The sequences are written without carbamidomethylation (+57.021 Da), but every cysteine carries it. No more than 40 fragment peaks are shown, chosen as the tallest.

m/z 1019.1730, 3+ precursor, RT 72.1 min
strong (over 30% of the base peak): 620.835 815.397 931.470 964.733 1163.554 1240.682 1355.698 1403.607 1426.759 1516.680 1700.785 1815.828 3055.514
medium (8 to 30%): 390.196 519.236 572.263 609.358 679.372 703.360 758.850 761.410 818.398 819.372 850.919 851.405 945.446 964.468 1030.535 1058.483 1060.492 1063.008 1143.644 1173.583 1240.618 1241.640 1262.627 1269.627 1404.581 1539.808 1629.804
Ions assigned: 390.196 = y3 | 519.236 = y4 | 609.358 = int. PLVIDA | 620.835 = y11²⁺ | 703.360 = y6 | 758.850 = b14²⁺ | 761.410 = y14-H2O²⁺ | 815.397 = b15²⁺ | 818.398 = y7 | 850.919 = b16²⁺ | 931.470 = y8 | 945.446 = b9 | 1030.535 = y9 | 1063.008 = b20²⁺ | 1143.644 = y10 | 1240.682 = y11 | 1355.698 = y12 | 1403.607 = b13 | 1426.759 = y13 | 1516.680 = b14 | 1539.808 = y14 | 1629.804 = b15 | 1700.785 = b16 | 1815.828 = b17 | 3055.514 = p
Call: (-17.03)-QEVHTNGPVLDDDILADPLVIDAIENEK 45%; else (-17.03)-QEVHTNGPVLDDDIIADPLVIDAIENEK 45%
The sequence fits with Ile and with Leu.
Observed mass: 3054.497 Da

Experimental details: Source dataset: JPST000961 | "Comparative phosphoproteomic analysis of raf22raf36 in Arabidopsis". This sample is of Arabidopsis thaliana origin. Proteins were subjected to digestion with trypsin. The measurements were made on TripleTOF 5600.